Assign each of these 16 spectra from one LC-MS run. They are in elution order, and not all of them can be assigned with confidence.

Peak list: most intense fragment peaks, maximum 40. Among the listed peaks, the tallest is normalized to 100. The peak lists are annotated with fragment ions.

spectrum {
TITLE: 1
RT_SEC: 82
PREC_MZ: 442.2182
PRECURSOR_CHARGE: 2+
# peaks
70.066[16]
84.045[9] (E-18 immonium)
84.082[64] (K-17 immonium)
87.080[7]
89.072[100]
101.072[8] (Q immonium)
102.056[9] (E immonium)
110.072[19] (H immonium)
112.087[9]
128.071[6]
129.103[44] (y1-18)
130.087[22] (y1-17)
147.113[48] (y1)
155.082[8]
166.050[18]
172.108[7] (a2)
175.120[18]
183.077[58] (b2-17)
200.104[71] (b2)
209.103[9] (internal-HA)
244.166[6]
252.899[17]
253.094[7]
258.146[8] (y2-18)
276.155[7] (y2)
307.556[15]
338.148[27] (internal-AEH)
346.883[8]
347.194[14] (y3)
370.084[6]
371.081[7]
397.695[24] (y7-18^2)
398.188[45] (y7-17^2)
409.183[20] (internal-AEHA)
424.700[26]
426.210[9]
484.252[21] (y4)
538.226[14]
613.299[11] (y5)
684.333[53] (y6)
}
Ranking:
1) AQAEHAEK | 99%
Formula: C36H58N12O14
Species: Homo sapiens

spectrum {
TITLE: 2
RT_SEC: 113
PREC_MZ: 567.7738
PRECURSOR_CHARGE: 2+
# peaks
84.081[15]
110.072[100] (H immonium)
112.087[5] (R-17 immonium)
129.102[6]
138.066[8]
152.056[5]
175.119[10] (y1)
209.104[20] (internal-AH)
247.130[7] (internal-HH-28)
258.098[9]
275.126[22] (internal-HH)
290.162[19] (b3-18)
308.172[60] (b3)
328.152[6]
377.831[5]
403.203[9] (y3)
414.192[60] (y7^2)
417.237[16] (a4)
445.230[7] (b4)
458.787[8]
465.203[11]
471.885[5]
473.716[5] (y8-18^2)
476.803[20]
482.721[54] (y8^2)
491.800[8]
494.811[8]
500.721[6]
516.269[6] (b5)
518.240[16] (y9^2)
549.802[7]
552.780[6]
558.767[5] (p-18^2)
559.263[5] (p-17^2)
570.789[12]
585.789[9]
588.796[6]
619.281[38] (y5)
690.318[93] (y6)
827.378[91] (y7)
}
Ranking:
1) VAHHASENNR | 99%
Formula: C45H71N19O16
Species: Homo sapiens

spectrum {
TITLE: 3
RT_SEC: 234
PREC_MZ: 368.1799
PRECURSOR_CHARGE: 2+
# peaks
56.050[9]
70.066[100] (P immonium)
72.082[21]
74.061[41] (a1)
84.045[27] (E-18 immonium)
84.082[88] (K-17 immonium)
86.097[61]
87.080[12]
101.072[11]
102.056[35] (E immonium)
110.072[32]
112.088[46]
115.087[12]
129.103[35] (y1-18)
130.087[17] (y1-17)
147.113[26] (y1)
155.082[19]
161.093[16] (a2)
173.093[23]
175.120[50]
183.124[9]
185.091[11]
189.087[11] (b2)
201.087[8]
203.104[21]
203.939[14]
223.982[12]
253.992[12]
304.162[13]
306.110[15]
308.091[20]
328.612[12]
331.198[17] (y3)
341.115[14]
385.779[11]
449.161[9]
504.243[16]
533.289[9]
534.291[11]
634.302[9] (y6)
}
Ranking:
1) TSESPSK | 60%

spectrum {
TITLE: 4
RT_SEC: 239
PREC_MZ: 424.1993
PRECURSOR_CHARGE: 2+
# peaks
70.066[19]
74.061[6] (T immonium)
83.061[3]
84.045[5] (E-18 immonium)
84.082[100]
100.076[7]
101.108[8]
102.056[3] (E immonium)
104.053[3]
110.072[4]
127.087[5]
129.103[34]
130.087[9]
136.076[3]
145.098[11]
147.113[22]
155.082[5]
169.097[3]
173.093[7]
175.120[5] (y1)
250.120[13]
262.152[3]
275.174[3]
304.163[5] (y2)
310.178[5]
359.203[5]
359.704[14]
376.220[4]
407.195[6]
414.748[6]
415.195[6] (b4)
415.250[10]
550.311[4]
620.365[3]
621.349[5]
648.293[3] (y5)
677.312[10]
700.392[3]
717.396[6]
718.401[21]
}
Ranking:
1) QANTEER | 90%
Formula: C32H54N12O15

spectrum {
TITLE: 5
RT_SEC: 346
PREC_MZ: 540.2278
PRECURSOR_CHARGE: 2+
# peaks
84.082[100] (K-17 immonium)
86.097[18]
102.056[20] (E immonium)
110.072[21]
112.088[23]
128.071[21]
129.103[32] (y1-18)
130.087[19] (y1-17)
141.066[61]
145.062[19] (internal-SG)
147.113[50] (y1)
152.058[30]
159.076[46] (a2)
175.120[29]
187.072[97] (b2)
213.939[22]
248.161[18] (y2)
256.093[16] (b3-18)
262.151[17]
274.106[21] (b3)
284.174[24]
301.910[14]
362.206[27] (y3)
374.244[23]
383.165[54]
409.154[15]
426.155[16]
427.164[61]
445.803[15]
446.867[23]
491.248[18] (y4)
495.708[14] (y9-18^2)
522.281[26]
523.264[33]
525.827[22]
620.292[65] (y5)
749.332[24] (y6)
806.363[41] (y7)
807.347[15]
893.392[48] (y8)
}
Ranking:
1) ADSGEEENTK | 99%
Formula: C41H66N12O22
Species: Homo sapiens

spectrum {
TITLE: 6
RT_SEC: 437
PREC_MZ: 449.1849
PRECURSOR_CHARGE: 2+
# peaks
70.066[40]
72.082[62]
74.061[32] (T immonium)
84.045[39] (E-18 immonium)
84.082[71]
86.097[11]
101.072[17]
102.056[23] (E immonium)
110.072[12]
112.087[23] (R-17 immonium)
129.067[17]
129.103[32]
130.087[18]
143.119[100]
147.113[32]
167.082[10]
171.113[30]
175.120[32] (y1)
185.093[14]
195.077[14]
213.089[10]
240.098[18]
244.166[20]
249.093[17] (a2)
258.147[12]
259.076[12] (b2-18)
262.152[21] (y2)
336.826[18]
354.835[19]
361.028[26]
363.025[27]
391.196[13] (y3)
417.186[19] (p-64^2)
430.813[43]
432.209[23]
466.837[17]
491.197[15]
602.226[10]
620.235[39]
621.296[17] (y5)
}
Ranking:
1) M[Oxidation]ETEESR | 90%
Formula: C33H56N10O17S
Species: Homo sapiens

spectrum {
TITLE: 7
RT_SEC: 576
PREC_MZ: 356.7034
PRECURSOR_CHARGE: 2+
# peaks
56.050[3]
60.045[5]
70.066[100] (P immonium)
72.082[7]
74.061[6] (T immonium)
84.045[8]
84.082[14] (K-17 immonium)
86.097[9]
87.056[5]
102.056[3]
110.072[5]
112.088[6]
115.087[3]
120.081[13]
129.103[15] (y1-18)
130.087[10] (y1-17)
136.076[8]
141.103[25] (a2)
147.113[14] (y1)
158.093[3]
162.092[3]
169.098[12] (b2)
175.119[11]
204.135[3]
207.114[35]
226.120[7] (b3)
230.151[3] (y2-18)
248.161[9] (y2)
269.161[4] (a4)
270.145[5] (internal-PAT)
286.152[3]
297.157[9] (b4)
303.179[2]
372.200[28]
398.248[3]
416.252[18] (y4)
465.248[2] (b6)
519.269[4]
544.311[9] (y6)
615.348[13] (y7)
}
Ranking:
1) PAGAPATK | 85%
2) QAPAPTK | 10%
Another sequence also explains some of the peaks.
Formula: C31H53N9O10

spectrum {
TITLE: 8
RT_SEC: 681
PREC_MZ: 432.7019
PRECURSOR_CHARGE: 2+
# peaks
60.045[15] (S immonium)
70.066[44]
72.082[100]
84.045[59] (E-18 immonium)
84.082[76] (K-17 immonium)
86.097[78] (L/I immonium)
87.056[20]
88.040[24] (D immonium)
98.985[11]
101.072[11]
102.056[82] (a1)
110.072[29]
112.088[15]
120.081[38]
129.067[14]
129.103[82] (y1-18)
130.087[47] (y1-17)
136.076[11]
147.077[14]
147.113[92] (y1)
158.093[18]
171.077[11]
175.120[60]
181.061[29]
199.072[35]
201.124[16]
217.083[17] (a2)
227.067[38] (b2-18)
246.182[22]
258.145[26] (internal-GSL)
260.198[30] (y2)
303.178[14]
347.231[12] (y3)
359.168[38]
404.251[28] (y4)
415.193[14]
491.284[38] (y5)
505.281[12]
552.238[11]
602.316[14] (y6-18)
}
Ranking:
1) EDESGSLK | 99%
Formula: C34H57N9O17

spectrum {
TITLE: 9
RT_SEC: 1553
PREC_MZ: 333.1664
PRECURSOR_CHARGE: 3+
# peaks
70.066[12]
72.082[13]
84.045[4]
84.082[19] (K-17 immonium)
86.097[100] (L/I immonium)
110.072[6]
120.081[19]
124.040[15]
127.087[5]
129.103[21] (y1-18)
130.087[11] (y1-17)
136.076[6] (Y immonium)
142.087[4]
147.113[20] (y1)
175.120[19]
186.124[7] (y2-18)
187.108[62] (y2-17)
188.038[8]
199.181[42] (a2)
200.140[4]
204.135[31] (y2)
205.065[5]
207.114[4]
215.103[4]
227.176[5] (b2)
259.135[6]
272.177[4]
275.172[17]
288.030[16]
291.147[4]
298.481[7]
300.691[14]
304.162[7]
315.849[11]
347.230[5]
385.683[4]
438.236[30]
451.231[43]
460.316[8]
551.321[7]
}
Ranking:
1) ILSSDDYGK | 90%
Formula: C43H68N10O17
Species: Homo sapiens

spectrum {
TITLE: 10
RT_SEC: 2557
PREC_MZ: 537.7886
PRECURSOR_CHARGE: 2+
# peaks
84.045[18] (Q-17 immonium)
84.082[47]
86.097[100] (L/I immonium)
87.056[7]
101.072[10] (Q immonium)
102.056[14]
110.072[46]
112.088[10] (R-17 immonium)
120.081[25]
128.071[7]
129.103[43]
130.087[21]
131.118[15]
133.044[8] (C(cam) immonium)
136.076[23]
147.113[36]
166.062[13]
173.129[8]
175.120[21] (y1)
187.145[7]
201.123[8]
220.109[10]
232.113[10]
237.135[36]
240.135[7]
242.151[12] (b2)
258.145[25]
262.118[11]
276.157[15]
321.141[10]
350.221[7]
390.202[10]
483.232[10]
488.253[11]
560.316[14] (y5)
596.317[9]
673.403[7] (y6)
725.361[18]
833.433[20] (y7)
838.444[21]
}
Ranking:
1) LQC[Carbamidomethyl]LGLQSR | 95%
Formula: C44H79N15O14S
Species: Homo sapiens

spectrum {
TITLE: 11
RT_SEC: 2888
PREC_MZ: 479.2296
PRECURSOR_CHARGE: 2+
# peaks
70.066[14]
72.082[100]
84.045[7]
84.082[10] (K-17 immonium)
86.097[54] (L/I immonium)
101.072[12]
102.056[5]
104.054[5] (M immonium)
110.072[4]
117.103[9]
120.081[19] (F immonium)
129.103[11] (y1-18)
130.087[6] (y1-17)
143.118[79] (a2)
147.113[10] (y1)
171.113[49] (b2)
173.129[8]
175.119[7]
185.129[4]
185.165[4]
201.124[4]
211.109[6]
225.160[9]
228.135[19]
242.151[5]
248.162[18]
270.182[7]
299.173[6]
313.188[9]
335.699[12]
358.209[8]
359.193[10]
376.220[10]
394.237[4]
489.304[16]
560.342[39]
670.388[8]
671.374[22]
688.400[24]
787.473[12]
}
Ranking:
1) GIMGM[Oxidation]FASK | 60%
2) GIM[Oxidation]GMFASK | 30%
Localization is not certain.
Species: Homo sapiens
Likely also present: GLVQALQTK/2 at m/z 479.29, with y2 248.162, b3 270.182, y3 376.220, y4 489.304, y5 560.342, y6 688.400

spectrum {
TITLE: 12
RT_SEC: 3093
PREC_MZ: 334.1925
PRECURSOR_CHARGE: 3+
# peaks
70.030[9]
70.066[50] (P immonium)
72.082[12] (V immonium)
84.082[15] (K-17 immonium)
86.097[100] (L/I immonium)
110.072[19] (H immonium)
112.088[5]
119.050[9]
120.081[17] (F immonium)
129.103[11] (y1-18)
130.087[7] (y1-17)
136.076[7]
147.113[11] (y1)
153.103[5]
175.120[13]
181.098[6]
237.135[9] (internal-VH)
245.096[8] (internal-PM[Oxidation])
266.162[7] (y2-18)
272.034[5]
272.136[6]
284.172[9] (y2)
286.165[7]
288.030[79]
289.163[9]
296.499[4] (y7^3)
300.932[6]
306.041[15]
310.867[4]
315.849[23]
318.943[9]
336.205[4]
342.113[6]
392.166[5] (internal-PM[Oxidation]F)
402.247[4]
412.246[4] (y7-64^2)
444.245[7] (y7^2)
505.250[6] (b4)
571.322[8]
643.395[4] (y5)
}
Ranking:
1) IPM[Oxidation]FIVHK | 99%
Formula: C48H77N11O10S
Species: Homo sapiens

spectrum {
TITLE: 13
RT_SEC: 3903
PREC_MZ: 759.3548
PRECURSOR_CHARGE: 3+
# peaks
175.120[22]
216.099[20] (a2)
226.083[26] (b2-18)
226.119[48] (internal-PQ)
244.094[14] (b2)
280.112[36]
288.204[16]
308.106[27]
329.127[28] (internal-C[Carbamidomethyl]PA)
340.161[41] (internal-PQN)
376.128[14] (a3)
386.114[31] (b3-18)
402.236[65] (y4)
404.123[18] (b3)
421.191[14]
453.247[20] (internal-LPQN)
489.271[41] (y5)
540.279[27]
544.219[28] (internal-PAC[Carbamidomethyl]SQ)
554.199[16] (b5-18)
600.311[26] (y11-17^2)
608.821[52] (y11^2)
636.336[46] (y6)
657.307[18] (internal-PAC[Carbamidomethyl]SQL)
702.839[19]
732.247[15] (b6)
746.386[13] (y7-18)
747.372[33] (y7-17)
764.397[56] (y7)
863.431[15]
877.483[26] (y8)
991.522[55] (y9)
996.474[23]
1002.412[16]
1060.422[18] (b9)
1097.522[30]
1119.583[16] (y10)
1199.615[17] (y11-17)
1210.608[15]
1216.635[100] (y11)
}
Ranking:
1) ENC[Carbamidomethyl]PAC[Carbamidomethyl]SQLPQNIQFSPSAK | 99%
Formula: C95H150N28O33S2
Species: Homo sapiens

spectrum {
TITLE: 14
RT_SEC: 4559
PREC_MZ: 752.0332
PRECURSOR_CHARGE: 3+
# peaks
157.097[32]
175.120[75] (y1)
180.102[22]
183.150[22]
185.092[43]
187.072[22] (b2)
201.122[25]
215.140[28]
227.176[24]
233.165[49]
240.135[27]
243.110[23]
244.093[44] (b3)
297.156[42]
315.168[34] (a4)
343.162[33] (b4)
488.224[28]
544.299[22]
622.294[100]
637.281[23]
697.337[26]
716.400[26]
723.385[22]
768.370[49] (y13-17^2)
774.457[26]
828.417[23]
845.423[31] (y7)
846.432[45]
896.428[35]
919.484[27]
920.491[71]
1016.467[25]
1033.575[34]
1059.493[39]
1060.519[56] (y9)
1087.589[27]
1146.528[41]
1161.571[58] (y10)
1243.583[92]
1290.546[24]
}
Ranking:
1) ADGVVLM[Oxidation]YDITSQESFAHVR | 90%
Formula: C98H152N26O33S
Species: Homo sapiens

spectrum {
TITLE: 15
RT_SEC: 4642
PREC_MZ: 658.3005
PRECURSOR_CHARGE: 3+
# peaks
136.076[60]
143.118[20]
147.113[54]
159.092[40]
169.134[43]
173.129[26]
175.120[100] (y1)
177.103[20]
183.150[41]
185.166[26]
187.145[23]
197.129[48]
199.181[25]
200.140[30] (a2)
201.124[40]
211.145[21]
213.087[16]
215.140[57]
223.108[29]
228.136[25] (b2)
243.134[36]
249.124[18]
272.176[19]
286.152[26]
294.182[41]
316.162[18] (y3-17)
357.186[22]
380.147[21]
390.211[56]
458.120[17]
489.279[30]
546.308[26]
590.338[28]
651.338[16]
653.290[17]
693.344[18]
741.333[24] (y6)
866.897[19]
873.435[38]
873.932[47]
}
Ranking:
1) NLIEPEQC[Carbamidomethyl]TFC[Carbamidomethyl]FTASR | 60%

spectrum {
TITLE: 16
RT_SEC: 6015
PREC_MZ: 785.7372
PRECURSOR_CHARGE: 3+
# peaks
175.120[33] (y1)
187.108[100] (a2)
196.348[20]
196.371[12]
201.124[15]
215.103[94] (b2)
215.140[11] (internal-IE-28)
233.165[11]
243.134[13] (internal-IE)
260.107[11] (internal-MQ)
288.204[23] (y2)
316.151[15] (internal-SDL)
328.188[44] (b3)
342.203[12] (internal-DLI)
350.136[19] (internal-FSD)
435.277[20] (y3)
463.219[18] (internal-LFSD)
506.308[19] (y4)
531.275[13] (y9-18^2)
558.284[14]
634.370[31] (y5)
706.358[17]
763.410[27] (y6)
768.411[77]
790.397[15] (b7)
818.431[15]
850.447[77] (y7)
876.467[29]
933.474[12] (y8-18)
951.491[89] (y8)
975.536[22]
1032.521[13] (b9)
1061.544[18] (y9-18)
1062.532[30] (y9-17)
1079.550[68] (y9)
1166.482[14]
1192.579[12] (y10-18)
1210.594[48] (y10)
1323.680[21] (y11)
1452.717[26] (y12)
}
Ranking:
1) DVLFSDLIELMQTSEQAFLR | 99%
Formula: C105H167N25O34S
Species: Homo sapiens

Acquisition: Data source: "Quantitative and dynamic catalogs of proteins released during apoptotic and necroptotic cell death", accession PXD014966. organism=Homo sapiens. Sample details: time: 7 h; method: label-free. The digest was prepared with trypsin. Fragmented by HCD.